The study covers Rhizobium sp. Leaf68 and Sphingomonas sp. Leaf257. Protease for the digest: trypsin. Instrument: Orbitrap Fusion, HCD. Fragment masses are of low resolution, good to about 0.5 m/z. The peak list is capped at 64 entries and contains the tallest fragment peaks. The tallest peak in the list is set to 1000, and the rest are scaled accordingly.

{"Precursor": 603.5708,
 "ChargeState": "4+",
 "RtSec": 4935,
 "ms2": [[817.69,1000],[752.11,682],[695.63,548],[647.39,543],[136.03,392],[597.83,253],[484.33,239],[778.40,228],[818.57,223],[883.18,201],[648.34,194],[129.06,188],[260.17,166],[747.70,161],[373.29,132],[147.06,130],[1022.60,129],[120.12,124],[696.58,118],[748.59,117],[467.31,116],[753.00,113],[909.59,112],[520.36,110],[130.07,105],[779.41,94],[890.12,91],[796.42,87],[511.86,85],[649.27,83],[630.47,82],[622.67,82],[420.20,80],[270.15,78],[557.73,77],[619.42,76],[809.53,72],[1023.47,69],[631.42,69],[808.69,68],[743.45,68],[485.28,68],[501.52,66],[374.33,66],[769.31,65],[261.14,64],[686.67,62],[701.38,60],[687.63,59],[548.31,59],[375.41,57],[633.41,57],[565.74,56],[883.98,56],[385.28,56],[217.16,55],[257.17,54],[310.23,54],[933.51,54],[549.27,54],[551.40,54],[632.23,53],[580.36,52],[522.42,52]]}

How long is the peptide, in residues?
The peptide has 21 residues.

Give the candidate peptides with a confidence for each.
KVAGQYMMIGRQDGENLFLLK [confident, 99%]

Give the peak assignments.
mz,ion
120.12,immonium F
129.06,y1-H2O
136.03,immonium Y
147.06,y1
260.17,y2
373.29,y3
467.31,b5-NH3 or y8^2+
484.33,b5
485.28,b5 isotope
511.86,b9^2+
520.36,y4
619.42,a6
633.41,y5
647.39,b6
648.34,b6 isotope
695.63,y12^2+
752.11,y13^2+
778.40,b7
779.41,b7 isotope
817.69,y14^2+
883.18,y15^2+
890.12,b16^2+
909.59,b8
933.51,y8
1022.60,b9
1023.47,b9 isotope